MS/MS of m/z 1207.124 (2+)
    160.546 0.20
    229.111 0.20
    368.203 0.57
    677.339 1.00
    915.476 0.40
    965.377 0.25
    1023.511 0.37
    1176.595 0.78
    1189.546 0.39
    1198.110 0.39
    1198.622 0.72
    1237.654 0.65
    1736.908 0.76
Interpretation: PNRPPDAVLTDTTSLNQAALYR
Posterior probability: 60%
Measured neutral mass: 2412.233 Da
Peak identities:
677.339	b6
1176.595	b11
1736.908	y16
1198.622	prec-NH3²⁺
1237.654	y11
368.203	b3
1198.110	prec-H2O²⁺
1023.511	y19²⁺

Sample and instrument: Organism of origin: Homo sapiens. The sample: material: retinal pigment epithelium, organelle-enriched fraction; clinical group: early AMD (Minnesota Grading System stage 2). The enzyme used for digestion was trypsin. Spectrometer: Orbitrap Fusion Lumos.